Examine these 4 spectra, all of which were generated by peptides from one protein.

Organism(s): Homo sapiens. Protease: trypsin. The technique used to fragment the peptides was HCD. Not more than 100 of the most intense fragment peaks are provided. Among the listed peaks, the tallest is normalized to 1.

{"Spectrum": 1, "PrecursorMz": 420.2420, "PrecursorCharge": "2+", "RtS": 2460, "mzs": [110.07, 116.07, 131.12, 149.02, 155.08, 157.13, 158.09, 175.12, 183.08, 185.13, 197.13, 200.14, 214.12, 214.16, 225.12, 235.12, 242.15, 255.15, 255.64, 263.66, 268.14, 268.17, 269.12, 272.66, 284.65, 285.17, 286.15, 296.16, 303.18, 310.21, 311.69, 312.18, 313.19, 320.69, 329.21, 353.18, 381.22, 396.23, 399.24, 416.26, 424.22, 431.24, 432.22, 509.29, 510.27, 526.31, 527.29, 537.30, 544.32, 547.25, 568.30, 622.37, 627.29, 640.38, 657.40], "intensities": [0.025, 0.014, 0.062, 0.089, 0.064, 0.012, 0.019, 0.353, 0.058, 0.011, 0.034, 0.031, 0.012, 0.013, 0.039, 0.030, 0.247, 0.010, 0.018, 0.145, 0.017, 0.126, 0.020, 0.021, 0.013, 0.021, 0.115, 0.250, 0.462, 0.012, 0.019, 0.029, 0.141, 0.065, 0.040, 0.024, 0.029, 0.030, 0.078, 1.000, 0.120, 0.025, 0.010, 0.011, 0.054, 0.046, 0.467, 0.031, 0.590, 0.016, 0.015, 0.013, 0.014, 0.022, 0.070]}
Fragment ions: 155.08: a2, 157.13: internal AL-CO, 158.09: y1-NH3, 175.12: y1, 183.08: b2, 185.13: internal AL, 214.16: internal LQ-CO, 242.15: internal LQ, 268.17: a3, 272.66: y4 2+, 285.17: y2-H2O, 286.15: y2-NH3, 296.16: b3, 303.18: y2, 313.19: internal ALQ, 320.69: y5-NH3 2+, 329.21: y5 2+, 396.23: a4, 399.24: y3-NH3, 416.26: y3, 424.22: b4, 526.31: y4-H2O, 527.29: y4-NH3, 537.30: b5, 544.32: y4, 640.38: y5-NH3, 657.40: y5
Plausible peptides:
1) (pyro)-QALQLQR 99%

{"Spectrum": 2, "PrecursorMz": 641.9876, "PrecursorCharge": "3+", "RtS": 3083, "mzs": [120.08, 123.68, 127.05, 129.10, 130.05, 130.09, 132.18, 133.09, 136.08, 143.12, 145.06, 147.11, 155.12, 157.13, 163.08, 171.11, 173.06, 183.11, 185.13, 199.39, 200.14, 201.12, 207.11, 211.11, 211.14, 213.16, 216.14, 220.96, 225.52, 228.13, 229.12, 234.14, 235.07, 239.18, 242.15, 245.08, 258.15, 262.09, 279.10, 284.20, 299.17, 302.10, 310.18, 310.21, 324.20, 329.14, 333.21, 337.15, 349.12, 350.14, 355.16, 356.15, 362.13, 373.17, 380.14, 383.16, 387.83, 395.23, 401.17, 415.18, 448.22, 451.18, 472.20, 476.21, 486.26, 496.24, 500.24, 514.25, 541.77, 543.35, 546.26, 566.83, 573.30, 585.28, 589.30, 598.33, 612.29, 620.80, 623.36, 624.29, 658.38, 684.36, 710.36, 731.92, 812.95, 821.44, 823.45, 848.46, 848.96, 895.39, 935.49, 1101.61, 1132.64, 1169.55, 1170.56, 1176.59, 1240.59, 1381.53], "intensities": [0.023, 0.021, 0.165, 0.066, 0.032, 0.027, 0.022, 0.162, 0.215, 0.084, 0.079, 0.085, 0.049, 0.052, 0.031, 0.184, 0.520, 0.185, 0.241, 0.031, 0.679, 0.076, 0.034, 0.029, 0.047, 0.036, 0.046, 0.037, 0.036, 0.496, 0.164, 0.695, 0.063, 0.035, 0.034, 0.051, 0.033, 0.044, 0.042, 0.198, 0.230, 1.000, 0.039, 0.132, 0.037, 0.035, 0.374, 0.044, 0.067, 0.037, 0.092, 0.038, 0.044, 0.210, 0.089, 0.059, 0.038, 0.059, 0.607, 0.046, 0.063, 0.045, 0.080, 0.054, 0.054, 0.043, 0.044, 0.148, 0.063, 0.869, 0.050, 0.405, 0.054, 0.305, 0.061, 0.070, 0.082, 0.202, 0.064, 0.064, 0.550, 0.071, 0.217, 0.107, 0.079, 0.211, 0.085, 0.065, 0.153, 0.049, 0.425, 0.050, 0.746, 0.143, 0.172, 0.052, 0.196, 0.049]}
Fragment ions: 129.10: y1-H2O, 130.09: y1-NH3, 136.08: Y immonium, 143.12: internal AV-CO, 145.06: a2, 147.11: y1, 157.13: internal IA-CO, 171.11: internal AV, 173.06: b2, 185.13: internal IA, 201.12: internal EV-CO, 211.11: internal EV-H2O, 211.14: internal PI, 213.16: internal VI, 216.14: y2-H2O, 229.12: internal EV, 234.14: y2, 235.07: internal SM(ox), 242.15: internal AVA, 245.08: internal DE, 258.15: internal VAS, 262.09: internal M(ox)N, 279.10: internal YD, 284.20: internal VIA, 302.10: b3, 310.21: internal PIV, 333.21: y3, 349.12: internal SM(ox)N, 373.17: a4, 383.16: b4-H2O, 401.17: b4, 486.26: a5, 496.24: b5-H2O, 514.25: b5, 541.77: y9 2+, 543.35: y5, 620.80: y11 2+, 658.38: y6, 684.36: b7, 821.44: y7, 935.49: y8, 1169.55: y10, 1170.56: y10 iso1, 1176.59: y11-CH4SO, 1240.59: y11
Plausible peptides:
1) GDEVIAVASM(ox)NYDPIVSK 99%

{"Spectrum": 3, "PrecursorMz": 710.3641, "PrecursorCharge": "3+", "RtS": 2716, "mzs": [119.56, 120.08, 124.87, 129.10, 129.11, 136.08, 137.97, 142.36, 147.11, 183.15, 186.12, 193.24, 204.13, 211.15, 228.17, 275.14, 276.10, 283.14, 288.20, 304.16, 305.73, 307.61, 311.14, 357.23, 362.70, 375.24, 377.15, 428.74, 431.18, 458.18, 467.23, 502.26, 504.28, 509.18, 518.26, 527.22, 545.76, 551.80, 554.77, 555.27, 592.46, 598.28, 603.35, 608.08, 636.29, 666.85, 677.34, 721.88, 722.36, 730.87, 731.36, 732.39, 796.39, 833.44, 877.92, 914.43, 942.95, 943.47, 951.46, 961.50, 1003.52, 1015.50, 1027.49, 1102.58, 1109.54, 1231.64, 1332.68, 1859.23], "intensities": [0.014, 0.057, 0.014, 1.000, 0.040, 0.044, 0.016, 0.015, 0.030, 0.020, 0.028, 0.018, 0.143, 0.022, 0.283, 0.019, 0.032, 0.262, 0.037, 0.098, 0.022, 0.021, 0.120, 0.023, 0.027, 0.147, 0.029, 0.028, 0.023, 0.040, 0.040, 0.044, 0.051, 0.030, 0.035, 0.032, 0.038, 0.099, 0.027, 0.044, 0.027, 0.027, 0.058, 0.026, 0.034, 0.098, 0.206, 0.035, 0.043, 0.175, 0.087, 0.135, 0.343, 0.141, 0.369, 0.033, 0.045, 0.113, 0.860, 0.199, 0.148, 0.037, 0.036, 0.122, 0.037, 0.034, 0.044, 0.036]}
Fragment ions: 120.08: F immonium, 129.10: y1-H2O, 129.11: R immonium, 136.08: Y immonium, 147.11: y1, 186.12: y2-H2O, 204.13: y2, 211.15: b2-NH3, 228.17: b2, 283.14: internal FY-CO, 311.14: internal FY, 357.23: b3-H2O, 375.24: b3, 502.26: y9 2+, 518.26: y5, 551.80: y10 2+, 554.77: b9-H2O 2+, 555.27: b9-NH3 2+, 666.85: y12 2+, 677.34: y17 3+, 721.88: y13-H2O 2+, 722.36: y13-NH3 2+, 730.87: y13 2+, 796.39: y14 2+, 877.92: y15 2+, 942.95: y16-NH3 2+, 951.46: y16 2+, 1003.52: y9, 1015.50: y17 2+, 1027.49: b8, 1102.58: y10, 1109.54: b9-NH3, 1231.64: y11, 1332.68: y12
Plausible peptides:
1) VKFYMQTEVSELRGQEGK 99%

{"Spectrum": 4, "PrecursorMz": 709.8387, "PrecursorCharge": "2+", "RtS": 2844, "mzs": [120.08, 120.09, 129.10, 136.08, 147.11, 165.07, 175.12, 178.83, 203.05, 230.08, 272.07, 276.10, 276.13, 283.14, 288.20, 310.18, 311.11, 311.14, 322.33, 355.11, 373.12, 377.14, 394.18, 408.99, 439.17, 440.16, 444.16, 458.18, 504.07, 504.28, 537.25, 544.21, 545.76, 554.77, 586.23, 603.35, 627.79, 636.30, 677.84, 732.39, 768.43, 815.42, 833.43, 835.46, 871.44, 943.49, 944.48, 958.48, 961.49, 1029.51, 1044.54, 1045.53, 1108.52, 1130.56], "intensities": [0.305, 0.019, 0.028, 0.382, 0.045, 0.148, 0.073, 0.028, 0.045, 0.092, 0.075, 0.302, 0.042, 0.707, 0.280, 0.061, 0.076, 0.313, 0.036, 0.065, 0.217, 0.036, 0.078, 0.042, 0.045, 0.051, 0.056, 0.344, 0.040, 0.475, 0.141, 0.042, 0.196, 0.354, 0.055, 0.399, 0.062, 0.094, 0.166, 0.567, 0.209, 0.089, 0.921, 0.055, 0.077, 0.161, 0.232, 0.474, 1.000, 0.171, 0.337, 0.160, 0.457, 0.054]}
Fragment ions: 120.08: F immonium, 136.08: Y immonium, 175.12: y1, 276.10: internal M(ox)Q, 283.14: a2, 288.20: y2, 311.11: internal YM(ox), 311.14: b2, 394.18: b3-CH4SO, 439.17: internal YM(ox)Q, 440.16: b3-H2O, 458.18: b3, 504.28: y4, 545.76: y9-H2O 2+, 554.77: y9 2+, 586.23: b4, 603.35: y5, 627.79: y10-NH3 2+, 636.30: y10 2+, 677.84: precursor-CH4SO 2+, 732.39: y6, 815.42: y7-H2O, 833.43: y7, 943.49: y8-H2O, 944.48: y8-NH3, 961.49: y8, 1108.52: y9
Plausible peptides:
1) FYM(ox)QTEVSELR 99%

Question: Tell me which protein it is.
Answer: Apoptosis-inducing factor 3 (AIFM3, Q96NN9).

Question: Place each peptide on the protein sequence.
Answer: QALQLQR (170-176), VKFYMQTEVSELRGQEGK (389-406), FYMQTEVSELR (391-401), GDEVIAVASMNYDPIVSK (552-569).

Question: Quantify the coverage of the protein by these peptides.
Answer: Of the 605 residues in the protein, the peptides cover 43, or 7%.